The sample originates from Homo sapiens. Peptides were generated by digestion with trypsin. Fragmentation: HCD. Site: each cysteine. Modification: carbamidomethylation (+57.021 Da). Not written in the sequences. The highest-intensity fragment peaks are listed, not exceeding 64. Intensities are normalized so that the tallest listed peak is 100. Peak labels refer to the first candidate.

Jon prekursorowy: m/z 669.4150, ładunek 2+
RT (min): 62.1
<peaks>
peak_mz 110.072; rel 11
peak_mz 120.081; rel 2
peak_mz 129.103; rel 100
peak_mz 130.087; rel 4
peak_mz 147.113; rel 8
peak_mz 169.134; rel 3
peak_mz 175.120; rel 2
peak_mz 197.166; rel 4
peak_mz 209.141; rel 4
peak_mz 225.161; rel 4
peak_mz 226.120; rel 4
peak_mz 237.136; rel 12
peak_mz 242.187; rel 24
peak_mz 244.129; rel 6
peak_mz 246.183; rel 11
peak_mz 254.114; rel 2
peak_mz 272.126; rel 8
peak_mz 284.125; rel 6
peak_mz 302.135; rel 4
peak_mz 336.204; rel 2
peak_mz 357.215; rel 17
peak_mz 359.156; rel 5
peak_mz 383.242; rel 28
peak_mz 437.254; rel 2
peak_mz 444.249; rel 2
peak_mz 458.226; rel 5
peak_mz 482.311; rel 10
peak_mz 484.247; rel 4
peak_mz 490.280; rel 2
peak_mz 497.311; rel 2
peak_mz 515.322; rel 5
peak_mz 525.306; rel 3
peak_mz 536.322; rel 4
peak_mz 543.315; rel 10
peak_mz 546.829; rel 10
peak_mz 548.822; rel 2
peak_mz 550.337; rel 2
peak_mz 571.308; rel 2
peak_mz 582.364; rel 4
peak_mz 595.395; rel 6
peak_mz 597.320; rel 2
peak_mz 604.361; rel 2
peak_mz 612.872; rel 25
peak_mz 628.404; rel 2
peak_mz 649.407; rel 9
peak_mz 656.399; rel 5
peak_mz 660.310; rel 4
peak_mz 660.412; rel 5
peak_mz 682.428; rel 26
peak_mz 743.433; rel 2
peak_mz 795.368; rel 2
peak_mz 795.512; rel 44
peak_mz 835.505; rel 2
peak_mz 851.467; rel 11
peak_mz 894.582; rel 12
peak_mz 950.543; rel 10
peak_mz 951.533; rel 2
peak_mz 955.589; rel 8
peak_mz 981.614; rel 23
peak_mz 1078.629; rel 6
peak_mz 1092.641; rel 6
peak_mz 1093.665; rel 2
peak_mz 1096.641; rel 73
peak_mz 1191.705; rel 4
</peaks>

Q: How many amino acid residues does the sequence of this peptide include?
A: Length: 12 residues.

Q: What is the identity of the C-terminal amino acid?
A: K, that is, lysine.

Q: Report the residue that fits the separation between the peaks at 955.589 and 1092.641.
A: The gap comes to 137.052. The residue that fits is histidine (H), residue mass 137.059.

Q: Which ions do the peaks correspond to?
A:
y1 +K	147.11
y2 +V	246.18
y3 +H	383.24
y4 +V	482.31
y5 +L	595.40
y6 +S	682.43
y7 +L	795.51
y8 +V	894.58
y9 +S	981.61
y10 +D	1096.64
y10++	548.82
y11++ +K	612.87
b2 +LK	242.19
b3 +D	357.22
b4 +S	444.25
b5 +V	543.32
b6 +L	656.40
b7 +S	743.43
b9 +LV	955.59
b10 +H	1092.64
b10++	546.83
b11 +V	1191.71
y1-H2O	129.10
y1-NH3	130.09
y10-H2O	1078.63
y11-NH3++	604.36
b2-NH3	225.16
b5-H2O	525.31
a5	515.32
a6	628.40
prec-H2O++	660.41
internal-VH-CO	209.14
internal-VH	237.14
internal-KD	244.13
internal-DSV-H2O	284.13
internal-DSV	302.14
internal-VHV	336.20
internal-SLVH	437.25
Imm-H	110.07

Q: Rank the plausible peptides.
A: LKDSVLSLVHVK (confidence 0.99)

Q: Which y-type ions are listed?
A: y1, y2, y3, y4, y5, y6, y7, y8, y9, y10 and y11.